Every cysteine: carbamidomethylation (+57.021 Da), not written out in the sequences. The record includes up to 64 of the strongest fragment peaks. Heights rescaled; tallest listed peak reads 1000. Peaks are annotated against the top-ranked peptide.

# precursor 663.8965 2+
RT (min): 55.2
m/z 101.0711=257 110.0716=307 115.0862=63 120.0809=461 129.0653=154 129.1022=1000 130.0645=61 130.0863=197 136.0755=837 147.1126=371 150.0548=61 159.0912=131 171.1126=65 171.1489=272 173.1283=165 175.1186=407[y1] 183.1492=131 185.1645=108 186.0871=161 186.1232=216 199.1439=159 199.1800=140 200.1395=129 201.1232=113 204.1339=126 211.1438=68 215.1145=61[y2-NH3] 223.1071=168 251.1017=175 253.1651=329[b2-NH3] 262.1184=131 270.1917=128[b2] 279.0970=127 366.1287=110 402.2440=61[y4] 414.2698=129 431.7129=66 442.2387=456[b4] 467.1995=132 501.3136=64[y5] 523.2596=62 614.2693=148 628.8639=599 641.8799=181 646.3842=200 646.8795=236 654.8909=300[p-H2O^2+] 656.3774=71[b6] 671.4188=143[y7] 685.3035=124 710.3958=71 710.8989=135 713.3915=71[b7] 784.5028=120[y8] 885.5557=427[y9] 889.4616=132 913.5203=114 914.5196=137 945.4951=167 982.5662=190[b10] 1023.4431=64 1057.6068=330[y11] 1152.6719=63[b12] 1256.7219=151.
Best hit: IRGDTLGIVGLGR
Posterior probability: 0.99
Modified residues: none | Precursor mass error: +0.4 ppm | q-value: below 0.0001

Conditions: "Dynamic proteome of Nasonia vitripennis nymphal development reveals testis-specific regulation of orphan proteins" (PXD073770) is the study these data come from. The sample material stems from Nasonia vitripennis. Proteolytic enzyme: trypsin. The instrument in this experiment was Q Exactive HF.